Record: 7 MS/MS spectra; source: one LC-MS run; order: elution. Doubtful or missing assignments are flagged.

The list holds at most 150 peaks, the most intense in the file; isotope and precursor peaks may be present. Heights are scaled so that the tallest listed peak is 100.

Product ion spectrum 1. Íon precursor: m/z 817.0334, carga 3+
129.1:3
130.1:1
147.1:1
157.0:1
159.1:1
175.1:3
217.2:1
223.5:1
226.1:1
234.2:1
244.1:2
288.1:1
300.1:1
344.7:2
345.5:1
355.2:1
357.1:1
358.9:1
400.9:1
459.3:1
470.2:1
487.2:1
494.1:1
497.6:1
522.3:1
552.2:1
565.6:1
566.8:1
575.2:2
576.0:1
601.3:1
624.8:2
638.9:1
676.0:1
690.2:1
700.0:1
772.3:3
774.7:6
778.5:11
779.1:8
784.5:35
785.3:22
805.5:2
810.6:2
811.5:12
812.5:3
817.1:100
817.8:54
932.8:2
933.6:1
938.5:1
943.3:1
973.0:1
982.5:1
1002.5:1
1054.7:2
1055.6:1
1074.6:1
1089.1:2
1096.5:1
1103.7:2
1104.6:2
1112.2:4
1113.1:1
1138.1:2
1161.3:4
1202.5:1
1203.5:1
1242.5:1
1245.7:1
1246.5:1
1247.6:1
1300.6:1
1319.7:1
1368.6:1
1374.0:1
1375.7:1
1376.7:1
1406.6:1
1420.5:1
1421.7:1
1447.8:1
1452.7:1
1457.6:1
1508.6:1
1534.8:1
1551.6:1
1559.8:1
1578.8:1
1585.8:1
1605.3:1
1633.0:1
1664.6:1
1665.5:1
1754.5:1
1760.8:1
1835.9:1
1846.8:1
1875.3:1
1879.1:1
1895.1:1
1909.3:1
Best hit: KDGWSQYHFVASS[+79.9663]STIERDR, 40%; or KDGWSQYHFVASSS[+79.9663]TIERDR, 35%; or KDGWSQYHFVAS[+79.9663]SSTIERDR, 15%; or KDGWSQYHFVASSST[+79.9663]IERDR, 5%
The peaks do not settle the modification site.
Observed mass: 2448.078 Da
Matched peaks (first sequence):
W immonium: 159.1
y1: 175.1
b2-18: 226.1
b2: 244.1
y5^2+: 344.7
a4: 459.3
y8^2+: 522.3
y4: 575.2
y10^2+: 601.3
b10^2+: 624.8
y6-17: 772.3
y19^3+: 774.7
b13-18^2+: 778.5
b13-17^2+: 779.1
prec-98^3+: 784.5
y16-98^2+: 932.8
y16-18^2+: 973.0
y18-98^2+: 1054.7
b19-98^2+: 1089.1
y19-98^2+: 1112.2
b19^2+: 1138.1
y19^2+: 1161.3
y11-98: 1202.5
b12: 1406.6

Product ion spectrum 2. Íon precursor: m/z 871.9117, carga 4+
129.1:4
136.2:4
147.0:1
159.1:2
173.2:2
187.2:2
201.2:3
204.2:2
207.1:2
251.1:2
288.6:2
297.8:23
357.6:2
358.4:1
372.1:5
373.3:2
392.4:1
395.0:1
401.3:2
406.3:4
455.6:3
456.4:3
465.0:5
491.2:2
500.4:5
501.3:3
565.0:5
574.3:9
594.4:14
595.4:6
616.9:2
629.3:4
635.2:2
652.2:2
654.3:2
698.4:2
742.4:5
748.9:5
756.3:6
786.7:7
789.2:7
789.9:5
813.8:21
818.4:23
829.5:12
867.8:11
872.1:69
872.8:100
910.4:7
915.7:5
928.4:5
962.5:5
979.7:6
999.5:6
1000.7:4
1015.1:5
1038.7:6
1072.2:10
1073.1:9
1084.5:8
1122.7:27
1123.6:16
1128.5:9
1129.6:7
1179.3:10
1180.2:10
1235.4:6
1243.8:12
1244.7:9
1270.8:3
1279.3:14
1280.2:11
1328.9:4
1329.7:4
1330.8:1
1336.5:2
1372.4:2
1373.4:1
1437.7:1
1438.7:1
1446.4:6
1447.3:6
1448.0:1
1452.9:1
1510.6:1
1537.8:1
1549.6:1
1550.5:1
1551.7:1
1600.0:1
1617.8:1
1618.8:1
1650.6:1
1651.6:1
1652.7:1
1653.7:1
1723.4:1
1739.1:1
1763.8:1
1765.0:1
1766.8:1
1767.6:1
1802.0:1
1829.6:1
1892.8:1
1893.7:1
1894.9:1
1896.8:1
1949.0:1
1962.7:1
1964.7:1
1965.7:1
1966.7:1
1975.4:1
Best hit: AYHEQLSVAEITNACFEPANQM[+15.9949]VKCD[-18.0106]PRHGK, 65%; or other, 35%
Observed mass: 3483.618 Da
Matched peaks:
y1-18: 129.1
Y immonium: 136.2
y1: 147.0
y2: 204.2
a2: 207.1
b4^2+: 251.1
y5^2+: 297.8
b3: 372.1
b8^2+: 465.0
b9^2+: 500.4
b10^2+: 565.0
y5: 594.4
y5 M+1: 595.4
b5: 629.3
b6: 742.4
y20^3+: 748.9
y21^3+: 786.7
y14^2+: 789.9
b7: 829.5
prec-18^4+: 867.8
b8-18: 910.4
b8: 928.4
y17^2+: 979.7
b9: 999.5
y18^2+: 1015.1
y19^2+: 1072.2
y29^3+: 1084.5
y20^2+: 1122.7
b10: 1128.5
b10 M+1: 1129.6
y21^2+: 1179.3
y22^2+: 1243.8
y23^2+: 1279.3
y24^2+: 1328.9
y25^2+: 1372.4
b26^2+: 1446.4

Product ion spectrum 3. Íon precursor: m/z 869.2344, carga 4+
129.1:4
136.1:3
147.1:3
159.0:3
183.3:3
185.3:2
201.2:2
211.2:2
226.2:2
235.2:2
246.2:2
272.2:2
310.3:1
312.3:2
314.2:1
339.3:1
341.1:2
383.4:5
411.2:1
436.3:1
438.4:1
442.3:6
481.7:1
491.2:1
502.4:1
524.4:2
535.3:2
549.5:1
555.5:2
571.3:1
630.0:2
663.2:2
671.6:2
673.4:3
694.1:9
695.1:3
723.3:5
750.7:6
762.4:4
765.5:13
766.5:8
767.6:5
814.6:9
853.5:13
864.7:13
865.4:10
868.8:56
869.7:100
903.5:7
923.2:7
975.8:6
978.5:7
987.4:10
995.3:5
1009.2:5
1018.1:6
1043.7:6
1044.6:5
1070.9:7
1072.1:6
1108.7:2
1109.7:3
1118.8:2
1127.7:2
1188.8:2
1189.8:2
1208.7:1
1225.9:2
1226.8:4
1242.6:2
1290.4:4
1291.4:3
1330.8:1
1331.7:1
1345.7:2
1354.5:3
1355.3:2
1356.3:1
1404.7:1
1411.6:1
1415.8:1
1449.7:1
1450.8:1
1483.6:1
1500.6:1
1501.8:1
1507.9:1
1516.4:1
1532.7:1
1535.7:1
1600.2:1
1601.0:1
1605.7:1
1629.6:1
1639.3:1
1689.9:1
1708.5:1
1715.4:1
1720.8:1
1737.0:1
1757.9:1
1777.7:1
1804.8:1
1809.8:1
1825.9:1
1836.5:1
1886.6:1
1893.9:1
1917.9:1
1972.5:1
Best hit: VYWHREGTTQQLQTTSPKPLVQQPILPVVK picked at isotope +2, 80%; or VYWHREGTTQ[+0.9840]QLQTTSPKPLVQQPILPVVK picked at isotope +1, 10%; or VYWHREGTTQQ[+0.9840]LQTTSPKPLVQQPILPVVK picked at isotope +1, 5%
A deamidated peptide is hard to tell from a heavier isotope of the unmodified one.
Observed mass: 3472.908 Da (M+2 peak)
Matched peaks (first sequence):
y1-18: 129.1
Y immonium: 136.1
y1: 147.1
W immonium: 159.0
a2: 235.2
y2: 246.2
y7^2+: 383.4
b6^2+: 436.3
y4: 442.3
y5: 555.5
b10^2+: 630.0
b11^2+: 694.1
b12^2+: 750.7
y7: 765.5
y7 M+1: 766.5
b13^2+: 814.6
b14^2+: 865.4
b23^3+: 903.5
y17^2+: 923.2
y18^2+: 987.4
y19^2+: 1043.7
y28^3+: 1070.9
b22^2+: 1290.4
y12: 1330.8
y12 M+1: 1331.7
b23^2+: 1354.5

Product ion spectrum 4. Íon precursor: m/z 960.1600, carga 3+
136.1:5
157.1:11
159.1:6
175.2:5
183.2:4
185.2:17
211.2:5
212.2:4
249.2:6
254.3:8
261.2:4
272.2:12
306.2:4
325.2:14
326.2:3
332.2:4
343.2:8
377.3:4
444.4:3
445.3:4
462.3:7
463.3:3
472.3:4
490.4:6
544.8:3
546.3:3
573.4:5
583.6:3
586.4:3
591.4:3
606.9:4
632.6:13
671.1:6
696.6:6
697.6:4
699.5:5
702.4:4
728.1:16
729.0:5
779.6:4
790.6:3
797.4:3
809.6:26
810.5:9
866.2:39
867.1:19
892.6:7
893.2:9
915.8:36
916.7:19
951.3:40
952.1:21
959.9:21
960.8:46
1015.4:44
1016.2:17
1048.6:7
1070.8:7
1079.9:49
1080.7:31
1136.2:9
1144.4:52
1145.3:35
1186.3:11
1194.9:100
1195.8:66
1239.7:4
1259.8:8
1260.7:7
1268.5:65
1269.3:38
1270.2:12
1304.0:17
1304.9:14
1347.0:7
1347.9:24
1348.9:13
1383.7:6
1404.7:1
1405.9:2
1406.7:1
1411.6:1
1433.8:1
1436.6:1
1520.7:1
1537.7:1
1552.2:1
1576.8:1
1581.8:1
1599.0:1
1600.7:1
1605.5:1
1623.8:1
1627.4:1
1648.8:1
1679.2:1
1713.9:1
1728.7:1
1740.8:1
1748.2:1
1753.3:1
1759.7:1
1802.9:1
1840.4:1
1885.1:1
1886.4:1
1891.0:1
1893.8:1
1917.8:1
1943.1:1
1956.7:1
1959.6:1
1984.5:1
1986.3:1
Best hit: LASAFTEEQAVLYN[+0.9840]QRVEEISPNIR, 60%; or LASAFTEEQAVLYNQ[+0.9840]RVEEISPNIR, 30%
The peaks do not settle the modification site.
Observed mass: 2877.458 Da
Matched peaks (first sequence):
Y immonium: 136.1
a2 or y1-18: 157.1
y1: 175.2
b2: 185.2
b3-18: 254.3
b3: 272.2
b4-18: 325.2
b4: 343.2
a5: 462.3
b5-18: 472.3
b5: 490.4
b6-18: 573.4
y5: 586.4
b6: 591.4
y10^2+: 606.9
y11^2+: 671.1
y6: 699.5
b7-18: 702.4
y12^2+: 728.1
y20^3+: 797.4
y13^2+: 809.6
y14^2+: 866.2
y23-18^3+ or y23-17^3+: 893.2
y15^2+: 915.8
y16^2+: 951.3
y17^2+: 1015.4
b10: 1048.6
y18^2+: 1079.9
y19^2+: 1144.4
y20-18^2+: 1186.3
y20^2+: 1194.9
y21-18^2+: 1259.8
y21^2+: 1268.5
y22^2+: 1304.0
y23^2+: 1347.9

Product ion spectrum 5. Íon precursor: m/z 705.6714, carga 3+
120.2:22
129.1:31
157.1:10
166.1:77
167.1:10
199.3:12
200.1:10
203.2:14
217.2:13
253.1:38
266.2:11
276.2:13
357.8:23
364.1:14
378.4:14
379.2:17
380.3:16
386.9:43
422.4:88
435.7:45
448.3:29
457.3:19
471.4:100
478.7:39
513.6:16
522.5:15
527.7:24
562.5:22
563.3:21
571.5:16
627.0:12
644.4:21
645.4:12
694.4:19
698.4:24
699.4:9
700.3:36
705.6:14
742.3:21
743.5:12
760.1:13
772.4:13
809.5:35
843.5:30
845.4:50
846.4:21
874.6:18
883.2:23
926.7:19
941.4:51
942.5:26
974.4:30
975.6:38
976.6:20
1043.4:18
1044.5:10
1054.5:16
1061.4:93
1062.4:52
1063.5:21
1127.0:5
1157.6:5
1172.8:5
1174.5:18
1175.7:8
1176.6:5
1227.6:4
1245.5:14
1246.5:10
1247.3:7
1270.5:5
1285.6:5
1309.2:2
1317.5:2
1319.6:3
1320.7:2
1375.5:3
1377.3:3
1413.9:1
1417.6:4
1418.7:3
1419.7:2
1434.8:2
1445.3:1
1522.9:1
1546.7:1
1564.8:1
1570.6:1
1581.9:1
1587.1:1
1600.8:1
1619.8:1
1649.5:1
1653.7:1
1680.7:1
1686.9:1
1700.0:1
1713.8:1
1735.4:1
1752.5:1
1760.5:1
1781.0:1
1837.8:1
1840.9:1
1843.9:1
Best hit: KHIS[+79.9663]PVQALSEFKAMDSF, 98%
Formula: C92H144N23O30PS
Precursor error: +0.8 ppm
Explained intensity: 73%
Observed mass: 2113.992 Da
Matched peaks:
F immonium: 120.2
y1: 166.1
y2: 253.1
b2: 266.2
b3: 379.2
b7-98^2+: 386.9
b8-98^2+: 422.4
b7^2+: 435.7
b4-98: 448.3
b8^2+: 471.4
b9-98^2+: 478.7
b10-98^2+ or y9-18^2+: 522.5
b9^2+: 527.7
b10^2+: 571.5
b11-18^2+: 627.0
b6-98: 644.4
y6: 698.4
y6 M+1: 699.4
b6: 742.3
b6 M+1: 743.5
b14-98^2+: 760.1
b7-98: 772.4
b8-98: 843.5
y7: 845.4
y7 M+1: 846.4
b15^2+: 874.6
b16-98^2+: 883.2
b17-98^2+: 926.7
b8: 941.4
b8 M+1: 942.5
y8: 974.4
b17^2+: 975.6
y9-18: 1043.4
y9-18 M+1: 1044.5
b9: 1054.5
y9: 1061.4
y9 M+1: 1062.4
y10-17: 1157.6
y10: 1174.5
y10 M+1: 1175.7
y11-18: 1227.6
y11: 1245.5
y11 M+1: 1246.5
b11: 1270.5
b12-98: 1319.6
b12-98 M+1: 1320.7
b12: 1417.6
b12 M+1: 1418.7

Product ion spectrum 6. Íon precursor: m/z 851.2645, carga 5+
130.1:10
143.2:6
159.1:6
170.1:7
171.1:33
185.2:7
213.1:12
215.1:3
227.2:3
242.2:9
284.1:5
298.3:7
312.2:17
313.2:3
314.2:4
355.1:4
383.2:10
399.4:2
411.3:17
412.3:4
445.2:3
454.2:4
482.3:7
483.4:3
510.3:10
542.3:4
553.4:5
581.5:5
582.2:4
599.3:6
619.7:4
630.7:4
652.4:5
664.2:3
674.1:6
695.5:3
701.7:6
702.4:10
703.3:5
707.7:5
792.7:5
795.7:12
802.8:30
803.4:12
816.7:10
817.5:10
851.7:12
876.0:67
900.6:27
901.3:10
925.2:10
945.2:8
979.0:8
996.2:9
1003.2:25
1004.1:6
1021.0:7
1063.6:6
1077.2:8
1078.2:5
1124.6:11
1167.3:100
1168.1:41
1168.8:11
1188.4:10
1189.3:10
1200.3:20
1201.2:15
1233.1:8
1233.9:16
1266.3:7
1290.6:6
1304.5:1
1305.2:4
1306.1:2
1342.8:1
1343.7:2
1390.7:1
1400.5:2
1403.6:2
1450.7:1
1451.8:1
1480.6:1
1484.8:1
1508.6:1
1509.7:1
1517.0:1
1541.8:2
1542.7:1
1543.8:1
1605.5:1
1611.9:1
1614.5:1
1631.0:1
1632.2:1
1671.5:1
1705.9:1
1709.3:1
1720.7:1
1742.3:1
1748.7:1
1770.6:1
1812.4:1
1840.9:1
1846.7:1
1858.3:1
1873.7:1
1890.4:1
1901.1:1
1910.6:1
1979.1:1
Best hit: VAAPDVVVPTLDTVRHEALLYTWLAEHKPLVLCGPPGSGK picked at isotope +3, 99%
Formula: C195H310N50O54S
Explained intensity: 35%
Observed mass: 4251.286 Da (M+3 peak)
Matched peaks:
y1-17: 130.1
a2: 143.2
W immonium: 159.1
b2: 171.1
b3: 242.2
y5: 445.2
b5: 454.2
y6: 542.3
b6: 553.4
y7-18: 581.5
y7: 599.3
b7: 652.4
y14^2+: 695.5
y8: 702.4
y8 M+1: 703.3
y16^2+: 795.7
y23^3+: 817.5
y18^2+: 945.2
y29^3+: 1063.6
y20^2+: 1077.2
y12: 1124.6
y32^3+: 1167.3
y33^3+: 1200.3
y34^3+: 1233.1

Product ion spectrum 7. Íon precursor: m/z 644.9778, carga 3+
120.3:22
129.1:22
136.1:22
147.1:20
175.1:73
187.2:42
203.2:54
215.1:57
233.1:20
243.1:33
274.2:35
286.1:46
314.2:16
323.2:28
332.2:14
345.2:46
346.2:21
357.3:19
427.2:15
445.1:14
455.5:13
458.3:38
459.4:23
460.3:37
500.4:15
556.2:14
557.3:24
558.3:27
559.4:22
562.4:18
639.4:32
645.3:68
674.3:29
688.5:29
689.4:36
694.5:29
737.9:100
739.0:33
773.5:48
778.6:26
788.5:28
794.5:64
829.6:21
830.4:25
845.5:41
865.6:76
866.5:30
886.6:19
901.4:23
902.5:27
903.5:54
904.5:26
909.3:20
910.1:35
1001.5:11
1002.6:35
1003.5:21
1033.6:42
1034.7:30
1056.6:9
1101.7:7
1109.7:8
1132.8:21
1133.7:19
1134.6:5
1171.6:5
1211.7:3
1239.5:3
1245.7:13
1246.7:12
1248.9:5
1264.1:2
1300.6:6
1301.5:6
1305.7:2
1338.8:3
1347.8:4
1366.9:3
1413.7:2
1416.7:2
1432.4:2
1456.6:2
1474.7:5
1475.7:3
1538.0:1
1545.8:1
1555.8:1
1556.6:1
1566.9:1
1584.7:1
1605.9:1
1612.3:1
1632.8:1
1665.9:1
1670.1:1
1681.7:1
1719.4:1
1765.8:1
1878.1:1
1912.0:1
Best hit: CVAALSSEDFFLSGSKDR picked at isotope +1, 99%
Formula: C83H130N22O29S
Explained intensity: 31%
Observed mass: 1931.912 Da (M+1 peak)
Matched peaks:
F immonium: 120.3
y1 or a2: 175.1
b2: 203.2
b3: 274.2
b4: 345.2
y8^2+: 455.5
b5: 458.3
y5: 562.4
y12^2+: 694.5
y13^2+: 737.9
y14^2+: 794.5
y15^2+: 830.4
y16^2+: 865.6
y8: 909.3
y9: 1056.6
y10: 1171.6
y11: 1300.6
y11 M+1: 1301.5
y13-18: 1456.6
y13: 1474.7
y13 M+1: 1475.7

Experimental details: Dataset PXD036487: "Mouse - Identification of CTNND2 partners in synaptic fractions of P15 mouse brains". Sample organism: Mus musculus. Sample conditions: strain: Swiss; material: brain synaptic membrane fraction; time: postnatal day 15. Peptides were generated by digestion with trypsin. Mass spectrometer Orbitrap Fusion, fragmentation HCD. The fragment scans are low resolution (about ±0.5 m/z).